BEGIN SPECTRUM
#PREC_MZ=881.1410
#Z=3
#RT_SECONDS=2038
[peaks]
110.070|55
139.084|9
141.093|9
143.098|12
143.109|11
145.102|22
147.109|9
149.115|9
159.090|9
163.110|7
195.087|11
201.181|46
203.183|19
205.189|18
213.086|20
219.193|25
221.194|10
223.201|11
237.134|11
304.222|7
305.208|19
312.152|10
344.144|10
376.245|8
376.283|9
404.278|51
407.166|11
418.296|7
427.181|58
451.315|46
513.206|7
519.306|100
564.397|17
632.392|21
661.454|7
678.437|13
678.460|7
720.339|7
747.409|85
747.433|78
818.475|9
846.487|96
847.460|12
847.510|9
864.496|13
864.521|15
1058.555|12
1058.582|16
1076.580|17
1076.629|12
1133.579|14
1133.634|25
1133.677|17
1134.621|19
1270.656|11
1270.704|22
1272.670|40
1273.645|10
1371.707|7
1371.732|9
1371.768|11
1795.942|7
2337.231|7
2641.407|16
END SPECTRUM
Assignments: 451.315 (y1), 564.397 (y2), 678.437 (y3), 864.521 (y4), 1133.634 (y7), 1270.704 (y8), 1795.942 (y13), 404.278 (b1), 519.306 (b2), 632.392 (b3), 747.409 (b4), 846.487 (b5), 1058.555 (b7), 1272.670 (b9), 1371.732 (b10), 847.510 (y4-NH3), 1058.582 (y6-H2O), 376.283 (a1), 2641.407 (prec), 195.087 (internal-HG), 213.086 (internal-PD), 237.134 (internal-VH), 312.152 (internal-DVP), 344.144 (internal-DID), 407.166 (internal-HGPD), 427.181 (internal-DVPD), 513.206 (internal-PDWN), 110.070 (imm. H), 159.090 (imm. W)
Suggested sequence: [iTRAQ8plex]-VDIDVPDVDVHGPDWNLK[iTRAQ8plex] - 99%
Monoisotopic mass: 2640.4009 Da | Matched intensity: 61% | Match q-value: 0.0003 | Protein match: AHNAK nucleoprotein (AHNAK, A0ABI8ARF9) | Taxon: Felis catus | Observed mass: 2640.401 Da

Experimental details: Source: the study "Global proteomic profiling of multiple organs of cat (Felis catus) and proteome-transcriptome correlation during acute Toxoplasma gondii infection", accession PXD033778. Sample: Felis catus. Sample conditions: time: 7 days post-infection. Digest: trypsin. Note that the instrument was TripleTOF 5600.